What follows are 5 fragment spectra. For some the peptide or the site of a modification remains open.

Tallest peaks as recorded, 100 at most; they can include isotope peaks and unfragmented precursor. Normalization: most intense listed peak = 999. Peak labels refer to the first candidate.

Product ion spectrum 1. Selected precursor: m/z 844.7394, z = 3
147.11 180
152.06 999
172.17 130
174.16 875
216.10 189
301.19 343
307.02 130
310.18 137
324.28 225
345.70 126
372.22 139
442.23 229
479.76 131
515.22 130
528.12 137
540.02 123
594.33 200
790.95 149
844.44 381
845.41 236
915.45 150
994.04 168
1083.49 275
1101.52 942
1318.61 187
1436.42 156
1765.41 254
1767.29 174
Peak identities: 147.11 y1 +K, 310.18 y2 +Y, 594.33 y5 +GQV, 915.45 y8 +GTY, 1101.52 y10 +GE, 216.10 b2 +TN, 1318.61 b11, 301.19 a3
Assignment: TNLTHYTMLDQIGEGTYGQVYK (probable)

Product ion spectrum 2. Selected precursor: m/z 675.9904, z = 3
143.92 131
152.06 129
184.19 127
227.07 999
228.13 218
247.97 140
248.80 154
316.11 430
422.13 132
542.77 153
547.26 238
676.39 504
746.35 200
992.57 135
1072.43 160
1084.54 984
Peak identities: 547.26 y5, 746.35 y7 +AQ, 1084.54 y11, 542.77 y11 2+, 316.11 b3 +[+42.0106]-SDA, 227.07 b2-H2O, 228.13 int. VQ
Assignment: [+42.0106]-SDAGGDVQVAPAAVAQGPMDK (possible)

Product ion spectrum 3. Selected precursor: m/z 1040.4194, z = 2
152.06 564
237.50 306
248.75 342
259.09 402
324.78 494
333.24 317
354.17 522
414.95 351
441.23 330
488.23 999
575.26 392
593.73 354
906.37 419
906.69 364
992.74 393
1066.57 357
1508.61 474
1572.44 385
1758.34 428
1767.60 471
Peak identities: 488.23 y4, 575.26 y5 +S, 906.37 y8 +SED, 259.09 b2 +EE, 354.17 b3-H2O
Assignment: EELEADEQTESEDSPDEK (probable)

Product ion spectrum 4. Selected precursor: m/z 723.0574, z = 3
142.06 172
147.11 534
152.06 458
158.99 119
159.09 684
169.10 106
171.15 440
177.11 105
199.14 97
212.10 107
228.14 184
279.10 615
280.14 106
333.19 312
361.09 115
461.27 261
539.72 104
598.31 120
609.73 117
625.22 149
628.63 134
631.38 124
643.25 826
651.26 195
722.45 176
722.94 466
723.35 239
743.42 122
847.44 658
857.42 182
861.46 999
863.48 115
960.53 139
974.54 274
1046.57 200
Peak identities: 147.11 y1 +K, 461.27 y4 +SNL, 631.38 y6 +AV, 861.46 y8 +TE, 974.54 y9 +I, 199.14 b2 +VV, 1046.57 b10, 171.15 a2
Assignment: VVAAHPPFINM[+15.9949]ITEAVSNLK (probable)

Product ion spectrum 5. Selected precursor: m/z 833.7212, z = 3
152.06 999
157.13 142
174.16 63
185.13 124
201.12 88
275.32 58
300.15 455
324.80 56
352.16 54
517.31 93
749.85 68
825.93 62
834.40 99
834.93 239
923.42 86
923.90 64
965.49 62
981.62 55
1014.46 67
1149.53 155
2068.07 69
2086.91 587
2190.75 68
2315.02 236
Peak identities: 517.31 y4, 749.85 y12 2+, 2086.91 y17, 2315.02 y19 +DL, 185.13 b2 +IA, 300.15 b3 +D, 157.13 a2
Assignment: IADLGNAC[+57.0215]WVNHHYTDDIQTR (probable)

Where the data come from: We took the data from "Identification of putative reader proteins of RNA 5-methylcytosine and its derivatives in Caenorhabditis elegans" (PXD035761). Biological source: Caenorhabditis elegans. RNA pulldown study to find proteins that read 5-methylcytosine (m5C) and its oxidised derivatives (hm5C, hm5Cm, f5C) in C. elegans. Biotinylated RNA baits carrying modified cytosines in single-strand, double-strand and loop contexts were incubated with whole-worm lysates from gravid adults, with beads-only and unmodified-C baits as controls, in biological triplicate. Whole-worm lysate pulldown with biotinylated modified RNA baits; TCEP reduction, iodoacetamide alkylation, Lys-C/trypsin digestion, C18 desalting; nano RP-LC (50 cm EASY-Spray C18, 4 h gradient) on Q Exactive, DDA top-15 HCD; MaxQuant, iBAQ. Digestion was done with trypsin. Measured on Q Exactive. Charge deconvolution was applied to those fragments whose charge was readable.